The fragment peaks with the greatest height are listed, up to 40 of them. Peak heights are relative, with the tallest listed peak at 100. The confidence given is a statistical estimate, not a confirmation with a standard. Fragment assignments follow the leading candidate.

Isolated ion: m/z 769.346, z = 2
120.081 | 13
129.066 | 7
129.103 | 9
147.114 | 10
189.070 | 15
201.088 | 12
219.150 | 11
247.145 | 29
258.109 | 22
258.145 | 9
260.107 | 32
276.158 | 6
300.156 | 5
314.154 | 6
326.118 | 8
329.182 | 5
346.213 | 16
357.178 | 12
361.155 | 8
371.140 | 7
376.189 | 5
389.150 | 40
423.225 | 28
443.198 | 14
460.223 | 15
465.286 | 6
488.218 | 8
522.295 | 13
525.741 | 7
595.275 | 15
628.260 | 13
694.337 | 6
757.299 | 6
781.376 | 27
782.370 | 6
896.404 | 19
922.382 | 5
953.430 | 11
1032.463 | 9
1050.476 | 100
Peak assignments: y1 = 147.11, y3 = 423.23, y5 = 595.28, y6 = 694.34, y7 = 781.38, y8 = 896.40, y9 = 953.43, y10 = 1050.48, y10^2 = 525.74, b2 = 189.07, b3 = 260.11, b4 = 389.15, b5 = 488.22, y1-18 = 129.10, y10-18 = 1032.46, b4-18 = 371.14, a4 = 361.16, a5 = 460.22, int. GA = 129.07, int. AE = 201.09, int. GAE = 258.11, int. AEV = 300.16, int. GAEV = 357.18, imm F = 120.08
Likeliest peptide: MGAEVPGDSVGDEFK
Confidence: 0.95
Elemental formula: C65H100N16O25S
Share of listed intensity explained: 73%
Cleavages seen: 11 of 14
From protein: 40S ribosomal protein S6 (FUG_LOCUS541992, A0A4U9F5B6)
Taxon: Gibberella zeae
Order not shown by the fragments: M1-G2, G11-D12, E13-F14

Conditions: The sample under study is from Fusarium graminearum. Experimental condition: extract: stress granule-enriched fraction. The protease here was trypsin. The spectra were recorded on Q Exactive.